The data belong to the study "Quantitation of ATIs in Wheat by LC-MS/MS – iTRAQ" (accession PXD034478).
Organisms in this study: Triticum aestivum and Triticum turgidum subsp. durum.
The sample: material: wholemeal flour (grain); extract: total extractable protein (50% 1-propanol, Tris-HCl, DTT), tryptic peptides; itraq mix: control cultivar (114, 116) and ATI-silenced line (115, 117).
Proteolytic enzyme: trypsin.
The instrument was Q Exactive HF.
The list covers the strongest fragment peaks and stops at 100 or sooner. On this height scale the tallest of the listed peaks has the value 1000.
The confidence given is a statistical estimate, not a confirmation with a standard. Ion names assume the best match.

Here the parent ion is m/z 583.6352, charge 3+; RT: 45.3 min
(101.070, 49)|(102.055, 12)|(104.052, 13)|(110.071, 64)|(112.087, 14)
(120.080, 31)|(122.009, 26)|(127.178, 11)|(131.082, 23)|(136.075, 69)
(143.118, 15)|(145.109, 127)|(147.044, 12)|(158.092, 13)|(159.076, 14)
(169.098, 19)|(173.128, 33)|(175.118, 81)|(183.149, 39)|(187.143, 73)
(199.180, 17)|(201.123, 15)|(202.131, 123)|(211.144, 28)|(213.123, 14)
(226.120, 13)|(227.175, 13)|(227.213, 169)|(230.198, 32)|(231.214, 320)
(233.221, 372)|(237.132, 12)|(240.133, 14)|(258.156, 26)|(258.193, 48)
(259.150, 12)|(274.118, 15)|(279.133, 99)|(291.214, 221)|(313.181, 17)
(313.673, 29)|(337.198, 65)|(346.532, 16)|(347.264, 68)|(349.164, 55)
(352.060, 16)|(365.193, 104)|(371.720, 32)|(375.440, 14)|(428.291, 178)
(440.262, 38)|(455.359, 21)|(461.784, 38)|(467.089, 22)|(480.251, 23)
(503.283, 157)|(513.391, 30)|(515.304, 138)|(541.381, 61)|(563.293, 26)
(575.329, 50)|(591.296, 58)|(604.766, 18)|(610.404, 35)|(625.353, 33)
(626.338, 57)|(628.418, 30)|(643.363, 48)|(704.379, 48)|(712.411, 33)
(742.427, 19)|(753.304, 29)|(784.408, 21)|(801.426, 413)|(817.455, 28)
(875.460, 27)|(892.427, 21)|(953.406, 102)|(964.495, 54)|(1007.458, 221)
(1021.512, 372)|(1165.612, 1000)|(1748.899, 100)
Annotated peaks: {"y(1)": 291.21, "y(3)": 515.30, "y(3)++": 258.16, "y(4)": 643.36, "y(5)": 742.43, "y(5)++": 371.72, "y(9)++": 604.77, "b(1)": 258.19, "b(3)": 428.29, "b(4)": 541.38, "b(5)": 628.42, "b(7)": 892.43, "b(8)": 1007.46, "y(4)-H2O": 625.35, "y(4)-NH3": 626.34, "y(4)-H2O++": 313.18, "y(4)-NH3++": 313.67, "b(5)-H2O": 610.40, "a(1)": 230.20, "a(4)": 513.39, "int. SC(mmts)D": 352.06, "int. SC(mmts)DD": 467.09, "immonium Q": 101.07, "immonium H": 110.07, "cleaved tag": 145.11}
Ranking: {"(itraq4)-LLGISC(mmts)DDVQSHK(itraq4)": "99%"}
Precursor mass error: -0.2 ppm
Bonds covered: 9 of 12
Residues the ladder does not order: L2-G3, C6-D7, S11-H12